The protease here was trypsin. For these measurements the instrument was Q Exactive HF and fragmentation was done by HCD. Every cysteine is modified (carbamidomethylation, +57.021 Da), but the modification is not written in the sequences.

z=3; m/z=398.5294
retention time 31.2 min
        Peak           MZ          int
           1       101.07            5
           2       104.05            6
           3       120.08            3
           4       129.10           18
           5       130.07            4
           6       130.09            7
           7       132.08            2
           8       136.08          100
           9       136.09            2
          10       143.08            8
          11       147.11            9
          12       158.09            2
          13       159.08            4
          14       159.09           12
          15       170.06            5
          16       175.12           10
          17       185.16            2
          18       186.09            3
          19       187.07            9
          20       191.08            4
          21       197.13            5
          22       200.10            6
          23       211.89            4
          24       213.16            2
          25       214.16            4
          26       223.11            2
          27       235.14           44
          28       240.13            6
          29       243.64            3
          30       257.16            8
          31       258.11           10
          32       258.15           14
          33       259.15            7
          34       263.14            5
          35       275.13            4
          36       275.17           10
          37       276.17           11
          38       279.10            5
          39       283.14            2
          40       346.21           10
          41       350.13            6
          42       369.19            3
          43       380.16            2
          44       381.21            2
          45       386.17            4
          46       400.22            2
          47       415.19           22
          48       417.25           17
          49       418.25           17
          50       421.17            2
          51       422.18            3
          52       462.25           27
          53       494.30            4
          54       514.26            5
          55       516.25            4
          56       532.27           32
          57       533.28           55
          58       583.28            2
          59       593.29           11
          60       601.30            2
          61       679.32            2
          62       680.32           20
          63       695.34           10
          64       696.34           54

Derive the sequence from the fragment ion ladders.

Since the precursor at m/z 398.5294 has charge 3+, its neutral mass is 1192.566 Da.

Starting from water plus a proton (19.018), the y series reads from the C-terminus:
y1 175.12: +156.10 = R
y2 276.17: +101.05 = T
y3 462.25: +186.08 = W
y4 593.29: +131.04 = M
y5 680.32: +87.03 = S
From the last y ion to the intact peptide (MH+): 513.25 = an unread stretch

For the b series, read from the N-terminus and start from a proton (1.007):
b 415.19: +414.18 = an unread stretch
b 514.26: +99.07 = V
b 601.30: +87.04 = S

Sequence with mass gaps: <gap 414.18>VSMWTR.

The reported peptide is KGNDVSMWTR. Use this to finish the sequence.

Gap 414.18 -> KGND (414.186)
Its calculated mass is 1192.566 Da, and the precursor gives 1192.566.

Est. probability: 0.99
Peak annotations: y1 175.12 | y2 276.17 | y3 462.25 | y4 593.29 | y5 680.32 | b4 415.19 | b5 514.26 | b6 601.30 | y1-NH3 158.09 | y3-NH3²⁺ 223.11 | b3-NH3 283.14 | b6-H2O 583.28 | internal-GNDV 386.17 | imm. M 104.05 | imm. W 159.09